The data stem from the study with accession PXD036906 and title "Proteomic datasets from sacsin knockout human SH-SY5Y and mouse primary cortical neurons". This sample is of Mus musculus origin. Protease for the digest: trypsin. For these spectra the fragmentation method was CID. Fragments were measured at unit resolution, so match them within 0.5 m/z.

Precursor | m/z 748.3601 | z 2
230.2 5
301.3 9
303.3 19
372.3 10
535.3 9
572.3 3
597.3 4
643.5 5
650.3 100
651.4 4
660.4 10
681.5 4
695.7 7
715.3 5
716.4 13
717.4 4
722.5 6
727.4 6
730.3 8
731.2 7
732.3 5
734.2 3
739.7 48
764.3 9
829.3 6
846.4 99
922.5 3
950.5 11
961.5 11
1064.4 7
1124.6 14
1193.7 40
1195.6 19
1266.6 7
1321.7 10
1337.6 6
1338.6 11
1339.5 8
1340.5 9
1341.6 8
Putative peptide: [TMT6plex]-AAYDNWNEQR, probability 0.99
PTMs: a TMT 6/10/11-plex tag on the N-terminus; Precursor error: +0.1 ppm; Explained intensity: 73%; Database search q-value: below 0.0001; Precursor neutral mass: 1494.706 Da; Residues the ladder does not order: N7-E8
Fragment ions: 301.3 [b1], 303.3 [y2], 372.3 [b2], 535.3 [b3], 650.3 [b4], 651.4 [b4 13C], 739.7 [parent-H2O^2+], 764.3 [b5], 846.4 [y6], 922.5 [a6], 950.5 [b6], 961.5 [y7], 1124.6 [y8], 1193.7 [b8], 1195.6 [y9], 1321.7 [b9]